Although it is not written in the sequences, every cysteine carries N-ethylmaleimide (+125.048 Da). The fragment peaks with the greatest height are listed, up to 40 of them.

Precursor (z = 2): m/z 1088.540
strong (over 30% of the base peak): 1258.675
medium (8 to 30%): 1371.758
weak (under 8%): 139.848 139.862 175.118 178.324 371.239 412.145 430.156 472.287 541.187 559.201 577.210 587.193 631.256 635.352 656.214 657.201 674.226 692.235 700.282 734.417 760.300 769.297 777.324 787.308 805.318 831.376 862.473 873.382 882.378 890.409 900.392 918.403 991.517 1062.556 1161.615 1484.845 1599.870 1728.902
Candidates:
1. SSGSEEDLLPVAEQVYTPVR (prob. 99%)
PTMs: none | Chemical formula: C94H150N24O35 | Monoisotopic mass: 2175.0695 Da | Share of listed intensity explained: 88% | Bonds covered: 14 of 19 | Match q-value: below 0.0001 | Cleavage: one end was not made by the enzyme | Order not fixed by the main ion series: S1-E5, P18-V19
Labelled peaks: y(1) (175.118); y(3) (371.239); y(4) (472.287); y(5) (635.352); y(6) (734.417); y(7) (862.473); y(8) (991.517); y(9) (1062.556); y(10) (1161.615); y(11) (1258.675); y(12) (1371.758); y(13) (1484.845); y(14) (1599.870); y(15) (1728.902); b(6) (577.210); b(7) (692.235); b(8) (805.318); b(9) (918.403); b(5)-H2O (430.156); b(6)-H2O (559.201); b(7)-H2O (674.226); b(8)-H2O (787.308); b(9)-H2O (900.392); a(8) (777.324); a(9) (890.409)

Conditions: Species in the dataset: Yarrowia lipolytica and Rhodotorula toruloides. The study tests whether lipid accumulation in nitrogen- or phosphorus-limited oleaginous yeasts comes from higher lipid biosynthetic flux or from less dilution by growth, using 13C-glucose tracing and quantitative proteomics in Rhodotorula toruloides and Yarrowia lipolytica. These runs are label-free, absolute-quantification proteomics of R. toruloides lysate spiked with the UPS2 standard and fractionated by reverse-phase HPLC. The proteins underwent trypsin digestion. Peptide fragmentation: HCD.